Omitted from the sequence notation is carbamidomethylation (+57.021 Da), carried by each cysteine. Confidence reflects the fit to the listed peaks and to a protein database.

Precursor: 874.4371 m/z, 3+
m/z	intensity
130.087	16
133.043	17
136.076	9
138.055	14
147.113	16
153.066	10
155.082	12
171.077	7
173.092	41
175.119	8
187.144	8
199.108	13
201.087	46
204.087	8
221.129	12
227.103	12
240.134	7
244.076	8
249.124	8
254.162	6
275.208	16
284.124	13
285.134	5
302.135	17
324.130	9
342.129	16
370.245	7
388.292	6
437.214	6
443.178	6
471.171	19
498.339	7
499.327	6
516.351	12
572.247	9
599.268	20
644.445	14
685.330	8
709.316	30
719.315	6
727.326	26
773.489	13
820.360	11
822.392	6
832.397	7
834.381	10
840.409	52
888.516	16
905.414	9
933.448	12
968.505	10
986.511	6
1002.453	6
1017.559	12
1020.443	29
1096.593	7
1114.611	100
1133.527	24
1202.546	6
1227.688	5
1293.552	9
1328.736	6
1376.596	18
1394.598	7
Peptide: AETFTFHADICTLPEDEKQIKK - 0.99
PTMs: only the fixed ones
Chemical formula: C116H181N29O38S
Calculated mass: 2620.2843 Da
Mass error: +2.0 ppm
Matched intensity: 71%
Backbone bonds with an ion: 17 of 21
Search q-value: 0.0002
Source protein: Albumin (ALB, P35747)
Taxon: Equus caballus
Order not fixed by the main ion series: A1-E2, F4-H7
Assigned peaks:
147.113  y_1
275.208  y_2
388.292  y_3
516.351  y_4
644.445  y_5
773.489  y_6
888.516  y_7
1017.559  y_8
1114.611  y_9
1227.688  y_10
1328.736  y_11
201.087  b_2
302.135  b_3
834.381  b_7
905.414  b_8
1020.443  b_9
1133.527  b_10
1293.552  b_11
1394.598  b_12
130.087  y_1-NH3
498.339  y_4-H2O
499.327  y_4-NH3
1096.593  y_9-H2O
284.124  b_3-H2O
1376.596  b_12-H2O
173.092  a_2
199.108  internal PE-CO
221.129  internal TF-CO
227.103  internal PE
249.124  internal TF
285.134  internal FH
324.130  internal HAD
342.129  internal PED
370.245  internal KQI
437.214  internal HADI
471.171  internal PEDE
599.268  internal PEDEK
727.326  internal PEDEKQ
133.043  immonium C(cam)

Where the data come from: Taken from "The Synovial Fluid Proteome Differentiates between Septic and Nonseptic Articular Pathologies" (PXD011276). Species: Equus caballus. The peptides result from digestion with trypsin. The peptides were measured on Q Exactive.